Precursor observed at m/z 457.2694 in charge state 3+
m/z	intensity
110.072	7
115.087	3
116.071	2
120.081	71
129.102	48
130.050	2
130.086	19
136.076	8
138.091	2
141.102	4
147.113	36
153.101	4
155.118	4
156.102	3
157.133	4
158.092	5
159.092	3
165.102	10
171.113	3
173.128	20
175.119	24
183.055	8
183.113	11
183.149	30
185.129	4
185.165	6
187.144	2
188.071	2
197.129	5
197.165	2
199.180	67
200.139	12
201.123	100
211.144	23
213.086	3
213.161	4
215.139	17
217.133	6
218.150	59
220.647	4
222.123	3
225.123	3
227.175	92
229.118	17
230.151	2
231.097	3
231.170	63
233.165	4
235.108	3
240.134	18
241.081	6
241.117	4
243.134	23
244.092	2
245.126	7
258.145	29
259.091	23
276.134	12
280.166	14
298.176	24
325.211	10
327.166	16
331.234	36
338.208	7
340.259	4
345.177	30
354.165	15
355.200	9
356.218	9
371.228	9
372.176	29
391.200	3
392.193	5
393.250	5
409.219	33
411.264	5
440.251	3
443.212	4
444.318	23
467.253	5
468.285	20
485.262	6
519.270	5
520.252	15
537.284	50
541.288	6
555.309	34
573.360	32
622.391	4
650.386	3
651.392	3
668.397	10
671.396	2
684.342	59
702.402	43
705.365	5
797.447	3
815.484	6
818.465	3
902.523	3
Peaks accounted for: y_1 = 147.113; y_2 = 218.150; y_3 = 331.234; y_4 = 444.318; y_5 = 573.360; y_6 = 702.402; y_7 = 815.484; y_8 = 902.523; b_2 = 258.145; b_3 = 355.200; b_4 = 468.285; b_5 = 555.309; b_6 = 668.397; b_7 = 797.447; y_1-H2O = 129.102; y_1-NH3 = 130.086; y_2-H2O = 200.139; y_2-NH3 = 201.123; b_2-H2O = 240.134; b_2-NH3 = 241.117; b_6-H2O = 650.386; a_2 = 230.151; int PLS-H2O = 280.166; int PLS = 298.176; int ELL-H2O = 338.208; int LEE-H2O = 354.165; int ELL = 356.218; int LEE = 372.176; int LEEL = 485.262
Possible identities:
  KEPLSLEELLAK	0.99
Modified residues: none | Chemical formula: C62H108N14O20 | Calculated monoisotopic mass: 1368.7864 Da | Precursor mass error: -0.0 ppm | Share of listed intensity explained: 42% | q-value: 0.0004 | Neutral mass: 1368.786 Da

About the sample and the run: Organisms in this study: Spodoptera frugiperda and Trichoplusia ni. Sample conditions: strain: Sf21; material: cells; extract: tryptic peptides, high pH reversed-phase prefractionated; method: MaxQuant Andromeda peak list, HCD FTMS. The enzyme used for digestion was trypsin. These are deconvoluted peaks, so an ion of higher charge, the precursor included, can appear at its 1+ m/z.